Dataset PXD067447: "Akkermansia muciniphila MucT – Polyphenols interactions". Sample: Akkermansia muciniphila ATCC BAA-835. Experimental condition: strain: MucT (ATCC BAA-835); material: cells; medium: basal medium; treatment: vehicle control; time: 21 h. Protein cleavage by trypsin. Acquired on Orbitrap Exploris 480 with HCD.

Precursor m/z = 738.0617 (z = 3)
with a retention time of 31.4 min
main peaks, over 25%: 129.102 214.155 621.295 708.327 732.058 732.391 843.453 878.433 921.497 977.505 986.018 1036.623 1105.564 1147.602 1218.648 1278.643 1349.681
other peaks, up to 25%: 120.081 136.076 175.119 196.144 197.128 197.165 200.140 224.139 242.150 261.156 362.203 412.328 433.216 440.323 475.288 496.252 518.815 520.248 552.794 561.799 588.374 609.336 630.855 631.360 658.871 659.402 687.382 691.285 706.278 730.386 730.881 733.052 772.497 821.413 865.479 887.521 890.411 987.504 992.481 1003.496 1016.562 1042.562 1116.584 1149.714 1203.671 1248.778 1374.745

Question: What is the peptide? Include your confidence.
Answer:
1. QLEGVGRPGDLLVGLSTSGNSR (very high, 99%)

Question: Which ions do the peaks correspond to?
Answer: y9 (878.43); p-NH3³⁺ (732.39); y7 (708.33); y20²⁺ (986.02); p-H2O³⁺ (732.06); y10 (977.51); y19²⁺ (921.50); y6 (621.30); a2 (214.16); b11-NH3 (1105.56); b12-NH3 (1218.65); y17²⁺ (843.45); y5 (520.25); b12-H2O²⁺ (609.34); b10-NH3 (992.48); y8 (821.41); b2 (242.15); b11-H2O²⁺ (552.79); y4 (433.22); b14-H2O²⁺ (687.38); b10-H2O²⁺ (496.25); b13-H2O²⁺ (658.87); b2-H2O (224.14); b11²⁺ (561.80); y21²⁺ (1042.56); b14-NH3 (1374.75); y12 (1203.67); y1 (175.12)

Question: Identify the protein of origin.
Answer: Phosphoheptose isomerase (gmhA, B2UNE0), residues 101 to 122.